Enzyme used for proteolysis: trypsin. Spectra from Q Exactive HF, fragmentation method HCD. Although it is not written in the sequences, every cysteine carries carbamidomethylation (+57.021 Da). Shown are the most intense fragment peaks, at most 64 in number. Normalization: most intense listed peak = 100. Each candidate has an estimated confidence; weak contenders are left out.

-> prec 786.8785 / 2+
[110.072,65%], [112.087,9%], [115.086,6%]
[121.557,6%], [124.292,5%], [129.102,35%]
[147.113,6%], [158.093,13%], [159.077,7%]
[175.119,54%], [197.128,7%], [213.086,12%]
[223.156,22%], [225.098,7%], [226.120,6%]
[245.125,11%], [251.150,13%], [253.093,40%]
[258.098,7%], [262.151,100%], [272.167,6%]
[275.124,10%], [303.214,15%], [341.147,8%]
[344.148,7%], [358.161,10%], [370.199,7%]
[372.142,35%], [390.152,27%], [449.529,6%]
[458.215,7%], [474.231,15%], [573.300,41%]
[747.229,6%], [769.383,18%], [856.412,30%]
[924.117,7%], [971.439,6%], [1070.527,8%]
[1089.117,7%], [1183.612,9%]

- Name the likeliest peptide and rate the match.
  DHHIVDAPDVPDSR
Confidence: 0.99

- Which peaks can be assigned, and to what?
  262.151 is y2; 110.072 is H immonium; 175.119 is y1; 573.300 is y5; 253.093 is b2; 372.142 is b3-18; 856.412 is y8; 390.152 is b3; 223.156 is HI-28 internal; 474.231 is y4; 251.150 is HI internal; 158.093 is y1-17; 213.086 is PD internal; 245.125 is y2-17; 275.124 is HH internal; 112.087 is R-17 immonium; 225.098 is a2; 197.128 is VP internal; 971.439 is y9

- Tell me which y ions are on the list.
  y1, y2, y4, y5, y8 and y9.

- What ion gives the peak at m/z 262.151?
  The peak at m/z 262.151 is y2: the last 2 residues (SR), charge 1+.

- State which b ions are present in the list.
  b2 and b3.